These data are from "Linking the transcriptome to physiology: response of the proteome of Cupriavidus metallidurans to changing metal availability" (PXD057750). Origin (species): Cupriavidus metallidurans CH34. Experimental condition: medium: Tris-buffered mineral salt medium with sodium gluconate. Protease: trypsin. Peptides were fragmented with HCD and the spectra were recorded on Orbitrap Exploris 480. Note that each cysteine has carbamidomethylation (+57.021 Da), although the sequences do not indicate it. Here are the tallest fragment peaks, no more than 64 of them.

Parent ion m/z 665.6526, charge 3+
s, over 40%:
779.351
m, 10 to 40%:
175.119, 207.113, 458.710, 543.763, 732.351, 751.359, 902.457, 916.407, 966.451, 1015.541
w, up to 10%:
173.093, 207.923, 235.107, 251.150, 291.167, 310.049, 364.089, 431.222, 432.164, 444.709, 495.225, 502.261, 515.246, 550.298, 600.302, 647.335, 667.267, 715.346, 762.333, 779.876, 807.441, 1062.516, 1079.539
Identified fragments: 207.113 = int(YA-28) | 235.107 = int(YA) | 251.150 = int(LH) | 291.167 = y3 | 431.222 = y5-64 | 432.164 = b3 | 458.710 = b7^2+ | 495.225 = y5 | 502.261 = y6-64 | 515.246 = b8^2+ | 543.763 = b9^2+ | 600.302 = b10^2+ | 715.346 = b12^2+ | 732.351 = y8-64 | 751.359 = a6 | 762.333 = b6-17 | 779.351 = b6 | 902.457 = y10-64 | 916.407 = b7 | 966.451 = y10 | 1015.541 = y11-64 | 1062.516 = y11-17 | 1079.539 = y11
ID: RCDYALHLGLTEAGM[Oxidation]GSK - 99%
Modified residues: oxidation on M15
Monoisotopic mass: 1993.9350 Da
Precursor mass error: +0.5 ppm
Cleavages seen: 9 of 17
Organism: Cupriavidus metallidurans
Observed mass: 1993.936 Da
Order not shown by the fragments: R1-D3, Y4-L6, T11-E12, G14-M15, G16-K18